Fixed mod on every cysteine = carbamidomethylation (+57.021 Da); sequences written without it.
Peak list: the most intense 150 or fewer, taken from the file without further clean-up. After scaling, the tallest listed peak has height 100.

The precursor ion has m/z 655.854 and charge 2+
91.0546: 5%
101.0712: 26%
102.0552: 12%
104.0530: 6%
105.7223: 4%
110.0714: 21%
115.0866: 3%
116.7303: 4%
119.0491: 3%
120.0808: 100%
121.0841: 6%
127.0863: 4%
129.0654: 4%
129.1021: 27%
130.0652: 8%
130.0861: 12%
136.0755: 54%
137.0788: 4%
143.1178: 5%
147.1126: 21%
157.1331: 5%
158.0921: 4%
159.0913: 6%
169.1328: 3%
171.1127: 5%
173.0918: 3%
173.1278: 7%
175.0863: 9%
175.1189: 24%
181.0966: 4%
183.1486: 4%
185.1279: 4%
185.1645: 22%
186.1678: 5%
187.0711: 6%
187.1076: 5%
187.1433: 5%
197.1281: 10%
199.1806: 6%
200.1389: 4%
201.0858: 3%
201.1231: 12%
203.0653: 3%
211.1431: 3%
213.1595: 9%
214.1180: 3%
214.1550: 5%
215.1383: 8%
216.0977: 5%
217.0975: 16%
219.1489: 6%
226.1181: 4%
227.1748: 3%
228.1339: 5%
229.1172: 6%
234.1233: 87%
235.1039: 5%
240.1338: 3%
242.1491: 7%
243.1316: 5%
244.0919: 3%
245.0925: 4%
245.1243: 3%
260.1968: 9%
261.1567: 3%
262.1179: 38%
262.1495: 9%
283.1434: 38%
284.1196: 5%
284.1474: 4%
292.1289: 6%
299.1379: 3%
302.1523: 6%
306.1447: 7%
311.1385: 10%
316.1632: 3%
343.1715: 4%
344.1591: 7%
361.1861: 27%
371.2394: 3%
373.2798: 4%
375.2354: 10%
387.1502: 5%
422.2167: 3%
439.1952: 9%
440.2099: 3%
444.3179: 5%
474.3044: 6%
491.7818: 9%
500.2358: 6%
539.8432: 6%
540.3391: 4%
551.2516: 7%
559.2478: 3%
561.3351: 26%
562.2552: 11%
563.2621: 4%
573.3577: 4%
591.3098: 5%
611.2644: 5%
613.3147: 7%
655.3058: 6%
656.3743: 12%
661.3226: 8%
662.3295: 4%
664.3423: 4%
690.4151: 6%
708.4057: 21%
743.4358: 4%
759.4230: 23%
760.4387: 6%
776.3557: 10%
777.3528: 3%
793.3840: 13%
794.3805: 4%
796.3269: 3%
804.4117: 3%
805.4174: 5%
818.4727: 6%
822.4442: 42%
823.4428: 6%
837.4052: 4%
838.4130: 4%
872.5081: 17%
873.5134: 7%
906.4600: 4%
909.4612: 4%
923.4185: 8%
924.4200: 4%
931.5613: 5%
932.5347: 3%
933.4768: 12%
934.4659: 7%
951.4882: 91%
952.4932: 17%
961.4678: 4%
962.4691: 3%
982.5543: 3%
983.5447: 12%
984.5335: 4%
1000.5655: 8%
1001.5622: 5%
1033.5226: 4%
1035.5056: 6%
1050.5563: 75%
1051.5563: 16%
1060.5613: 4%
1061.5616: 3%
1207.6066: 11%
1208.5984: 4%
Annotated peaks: 147.1126 y(1) +K, 260.1968 y(2) +L, 373.2798 y(3) +L, 444.3179 y(4) +A, 573.3577 y(5) +E, 759.4230 y(7) +GE, 872.5081 y(8) +L, 1000.5655 y(9) +Q, 311.1385 b(2) +FY, 439.1952 b(3) +Q, 129.1021 y(1)-H2O, 130.0861 y(1)-NH3, 982.5543 y(9)-H2O, 983.5447 y(9)-NH3, 491.7818 y(9)-H2O++, 283.1434 a(2), 387.1502 int. GEEA, 101.0712 imm. Q, 102.0552 imm. E, 120.0808 imm. F, 136.0755 imm. Y, 121.0841 imm. F iso1, 137.0788 imm. Y iso1, 284.1474 a(2) iso1, 873.5134 y(8) iso1, 1001.5622 y(9) iso1
Matches:
#1 FYQLGEEALLK (0.99)
Mods: none; Matched intensity: 28%; Bonds covered: 8 of 10; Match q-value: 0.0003; Taxon: Mus musculus; Observed mass: 1309.693 Da
Probably mixed in: NFVENFSVISR (2+, m/z 656.33): 175.1189 y(1), 262.1179 b(2), 262.1495 y(2), 361.1861 b(3), 375.2354 y(3), 474.3044 y(4), 561.3351 y(5), 708.4057 y(6), 822.4442 y(7), 951.4882 y(8), 1050.5563 y(9)

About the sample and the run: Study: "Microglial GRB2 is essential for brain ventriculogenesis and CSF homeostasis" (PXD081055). The sample under study is from Mus musculus. Sample details: material: whole brain; genotype: microglia-specific Grb2 knockout (Cx3cr1-Cre Grb2 fl/fl); health: hydrocephalus. The peptides result from digestion with trypsin. Instrument: Q Exactive Plus, HCD.